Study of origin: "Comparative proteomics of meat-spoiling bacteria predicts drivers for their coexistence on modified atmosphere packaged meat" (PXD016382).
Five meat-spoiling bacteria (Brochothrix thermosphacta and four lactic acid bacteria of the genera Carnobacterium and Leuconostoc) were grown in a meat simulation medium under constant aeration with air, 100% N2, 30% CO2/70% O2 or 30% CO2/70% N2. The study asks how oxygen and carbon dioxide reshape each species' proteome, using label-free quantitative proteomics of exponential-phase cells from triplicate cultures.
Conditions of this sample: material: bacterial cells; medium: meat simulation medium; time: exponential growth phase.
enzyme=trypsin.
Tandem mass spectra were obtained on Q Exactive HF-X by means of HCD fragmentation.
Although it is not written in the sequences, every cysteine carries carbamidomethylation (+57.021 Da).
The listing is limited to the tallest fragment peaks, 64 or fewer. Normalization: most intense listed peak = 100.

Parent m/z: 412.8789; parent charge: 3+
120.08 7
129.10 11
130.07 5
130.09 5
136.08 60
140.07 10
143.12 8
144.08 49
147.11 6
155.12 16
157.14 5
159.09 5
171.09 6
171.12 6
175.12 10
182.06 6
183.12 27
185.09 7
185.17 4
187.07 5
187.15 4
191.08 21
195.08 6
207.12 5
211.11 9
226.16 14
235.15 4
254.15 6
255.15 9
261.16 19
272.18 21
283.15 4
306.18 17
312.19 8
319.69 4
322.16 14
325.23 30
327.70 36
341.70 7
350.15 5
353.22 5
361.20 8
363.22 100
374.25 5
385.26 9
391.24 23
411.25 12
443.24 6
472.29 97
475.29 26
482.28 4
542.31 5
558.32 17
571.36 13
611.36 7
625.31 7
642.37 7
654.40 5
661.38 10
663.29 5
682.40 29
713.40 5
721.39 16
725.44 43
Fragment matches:
immonium Y: 136.08
y4: 558.32
y5: 721.39
y3: 411.25
y1: 175.12
y5(2+): 361.20
immonium F: 120.08
Proposed peptides:
1. ETDAVYFVHR (strong)
Modifications: none | Precursor error: +17.3 ppm | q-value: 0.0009 | Source protein: GntR family transcriptional regulator (gmuR, A0A1D2KFS1) | Position in protein: 118-127 | Taxon: Brochothrix thermosphacta | Precursor neutral mass: 1235.615 Da